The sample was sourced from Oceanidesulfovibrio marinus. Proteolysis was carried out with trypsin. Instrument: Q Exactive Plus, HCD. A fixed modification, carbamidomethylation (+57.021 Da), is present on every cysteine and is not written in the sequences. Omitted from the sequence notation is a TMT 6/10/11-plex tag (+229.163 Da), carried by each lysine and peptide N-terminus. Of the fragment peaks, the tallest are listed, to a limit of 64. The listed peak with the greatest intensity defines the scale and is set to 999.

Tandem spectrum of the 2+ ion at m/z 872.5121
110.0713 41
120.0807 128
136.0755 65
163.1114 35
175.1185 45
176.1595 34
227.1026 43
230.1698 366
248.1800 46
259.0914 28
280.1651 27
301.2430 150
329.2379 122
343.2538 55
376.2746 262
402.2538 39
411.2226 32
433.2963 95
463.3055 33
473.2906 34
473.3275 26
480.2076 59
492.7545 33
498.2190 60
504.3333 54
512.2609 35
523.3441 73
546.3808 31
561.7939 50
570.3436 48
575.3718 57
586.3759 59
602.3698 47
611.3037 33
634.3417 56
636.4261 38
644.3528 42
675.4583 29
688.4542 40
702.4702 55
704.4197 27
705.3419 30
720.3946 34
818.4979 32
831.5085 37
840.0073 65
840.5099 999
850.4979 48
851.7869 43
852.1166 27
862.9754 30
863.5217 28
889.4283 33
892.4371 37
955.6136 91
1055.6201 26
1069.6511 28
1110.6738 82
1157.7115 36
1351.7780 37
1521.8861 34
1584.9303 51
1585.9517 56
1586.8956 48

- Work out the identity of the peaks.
  - y1 +K, 376.2746
- y2 +F, 523.3441
- y3 +L, 636.4261
- y7, 1110.6738
- b1 +V, 329.2379
- b4 +M(+15.99)GT, 634.3417
- y10-CH4SO, 1351.7780
- b4-CH4SO, 570.3436
- a1, 301.2430
- prec-CH4SO²⁺, 840.5099
- imm F, 120.0807
- imm Y, 136.0755
- whole tag, 230.1698

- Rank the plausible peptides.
  VM(+15.99)GTPTYLLFK - secure